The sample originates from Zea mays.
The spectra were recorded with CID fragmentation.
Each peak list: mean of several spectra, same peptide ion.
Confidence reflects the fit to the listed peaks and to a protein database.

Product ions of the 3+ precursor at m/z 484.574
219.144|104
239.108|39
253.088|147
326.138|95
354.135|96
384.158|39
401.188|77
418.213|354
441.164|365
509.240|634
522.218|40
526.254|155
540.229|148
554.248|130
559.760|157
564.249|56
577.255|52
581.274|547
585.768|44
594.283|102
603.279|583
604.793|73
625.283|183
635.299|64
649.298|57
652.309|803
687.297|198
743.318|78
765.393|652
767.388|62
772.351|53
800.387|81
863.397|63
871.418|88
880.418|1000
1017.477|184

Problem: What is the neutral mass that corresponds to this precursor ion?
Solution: Evaluating 3 × (m/z − 1.00728) gives 1450.700 Da.

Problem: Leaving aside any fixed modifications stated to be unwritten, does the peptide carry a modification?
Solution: Modifications to report: none.

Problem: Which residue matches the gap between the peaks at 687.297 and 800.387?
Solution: The step is 113.090; leucine or isoleucine (L/I) has residue mass 113.084 and matches it.

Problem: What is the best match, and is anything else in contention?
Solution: FVSTHDIAYWGR [confident, 99%]

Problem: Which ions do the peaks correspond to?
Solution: y7 at 880.418, y5 at 652.309, y6 at 765.393, y8 2+ at 509.240, y10 2+ at 603.279, y4 at 581.274, STHD internal at 441.164, y3 at 418.213, b6 at 687.297, y8 at 1017.477, y9 2+ at 559.760, HD internal at 253.088, a2 at 219.144, THD internal at 354.135, STH internal at 326.138, b8 at 871.418, b7 at 800.387, y3-NH3 at 401.188, y7-NH3 at 863.397, y4-NH3 at 564.249, TH internal at 239.108

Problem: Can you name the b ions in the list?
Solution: b6, b7 and b8.

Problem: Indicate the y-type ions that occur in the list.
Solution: y3, y4, y5, y6, y7, y8, y9 and y10.

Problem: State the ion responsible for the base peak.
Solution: The identity of the m/z 880.418 peak is y7: the last 7 residues (DIAYWGR), charge 1+.